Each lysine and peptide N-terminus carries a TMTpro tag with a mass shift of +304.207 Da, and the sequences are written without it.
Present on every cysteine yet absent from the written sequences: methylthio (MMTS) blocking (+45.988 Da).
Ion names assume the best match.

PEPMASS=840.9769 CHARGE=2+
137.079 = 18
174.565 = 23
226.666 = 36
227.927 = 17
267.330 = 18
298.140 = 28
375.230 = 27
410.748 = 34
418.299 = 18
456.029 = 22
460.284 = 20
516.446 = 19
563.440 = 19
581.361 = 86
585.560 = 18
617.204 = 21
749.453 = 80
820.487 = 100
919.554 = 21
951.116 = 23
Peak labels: b1 (418.299), b2 (581.361), b4 (749.453), b5 (820.487), b6 (919.554)
Proposed sequence: LYPAAVDTIVAIM (90%)
Modified residues: only the fixed ones
Formula: C72[13C]7H130N14[15N]2O21S
Theoretical neutral mass: 1679.9493 Da
Bonds covered: 5 of 12
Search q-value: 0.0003
Protein: Malignant T-cell-amplified sequence 1 (MCTS1, Q9ULC4)
Species: Homo sapiens
Termini: one end was not made by the enzyme

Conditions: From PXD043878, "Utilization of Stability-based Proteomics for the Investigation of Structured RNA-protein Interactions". The sample material stems from Homo sapiens. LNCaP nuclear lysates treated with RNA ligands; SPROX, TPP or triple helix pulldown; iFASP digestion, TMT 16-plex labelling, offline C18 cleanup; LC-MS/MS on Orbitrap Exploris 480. Sample details: strain: LNCaP; material: nuclear lysate. The protein sample was treated with trypsin for digestion. Acquisition: HCD on Orbitrap Exploris 480.